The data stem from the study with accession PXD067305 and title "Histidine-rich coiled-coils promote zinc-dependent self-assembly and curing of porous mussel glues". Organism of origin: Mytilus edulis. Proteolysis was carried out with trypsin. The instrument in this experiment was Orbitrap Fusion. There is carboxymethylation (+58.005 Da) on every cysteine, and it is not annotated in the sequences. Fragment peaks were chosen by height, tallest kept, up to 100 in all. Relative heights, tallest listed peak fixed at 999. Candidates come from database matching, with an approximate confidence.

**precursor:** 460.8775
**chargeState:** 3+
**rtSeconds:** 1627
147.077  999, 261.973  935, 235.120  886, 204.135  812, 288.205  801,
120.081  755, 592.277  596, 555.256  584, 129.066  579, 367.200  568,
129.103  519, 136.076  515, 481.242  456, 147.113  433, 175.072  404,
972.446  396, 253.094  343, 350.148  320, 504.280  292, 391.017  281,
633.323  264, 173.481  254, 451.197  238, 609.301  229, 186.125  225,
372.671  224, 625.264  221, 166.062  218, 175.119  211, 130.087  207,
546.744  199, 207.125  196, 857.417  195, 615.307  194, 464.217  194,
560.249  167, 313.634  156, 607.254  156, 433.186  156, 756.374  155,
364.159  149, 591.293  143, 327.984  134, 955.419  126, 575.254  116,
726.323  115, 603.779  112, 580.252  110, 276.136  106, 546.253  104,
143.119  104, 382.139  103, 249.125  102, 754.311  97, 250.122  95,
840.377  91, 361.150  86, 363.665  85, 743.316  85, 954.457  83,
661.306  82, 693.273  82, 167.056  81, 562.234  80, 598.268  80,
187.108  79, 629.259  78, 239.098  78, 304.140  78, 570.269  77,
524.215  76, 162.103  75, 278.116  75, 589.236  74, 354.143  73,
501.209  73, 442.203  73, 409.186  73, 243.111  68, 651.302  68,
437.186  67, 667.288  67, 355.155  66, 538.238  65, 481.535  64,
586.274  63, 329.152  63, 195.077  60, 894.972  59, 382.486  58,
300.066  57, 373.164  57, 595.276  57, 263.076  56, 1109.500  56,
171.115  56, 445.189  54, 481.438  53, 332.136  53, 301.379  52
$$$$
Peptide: SSPHDTFQNYGK (0.99)
Matched intensity: 61% | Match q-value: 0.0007 | From protein: HSP90B (MEDL_30224, A0A8S3SEB5) | Protein positions: 57-68 | Neutral mass: 1379.611 Da | Order not shown by the fragments: none
Peaks accounted for: 120.081 = imm. F; 129.103 = y(1)-H2O; 130.087 = y(1)-NH3; 136.076 = imm. Y; 147.077 = a(2); 147.113 = y(1); 175.072 = b(2); 186.125 = y(2)-H2O; 187.108 = y(2)-NH3; 204.135 = y(2); 207.125 = int PH-CO; 235.120 = int PH; 243.111 = int QN; 249.125 = int TF; 253.094 = int HD; 276.136 = int FQ; 278.116 = int NY; 350.148 = int PHD; 354.143 = int HDT; 367.200 = y(3); 409.186 = b(4); 451.197 = int PHDT; 464.217 = y(4)-NH3; 481.242 = y(4); 501.209 = int HDTF; 524.215 = b(5); 546.253 = y(9)-H2O^2+; 546.744 = y(9)-NH3^2+; 555.256 = y(9)^2+; 580.252 = b(10)-H2O^2+; 592.277 = y(5)-NH3; 595.276 = y(10)-NH3^2+; 598.268 = int PHDTF; 603.779 = y(10)^2+; 607.254 = b(6)-H2O; 609.301 = y(5); 625.264 = b(6); 726.323 = int PHDTFQ; 754.311 = b(7)-H2O; 756.374 = y(6); 857.417 = y(7); 955.419 = y(8)-NH3; 972.446 = y(8); 1109.500 = y(9)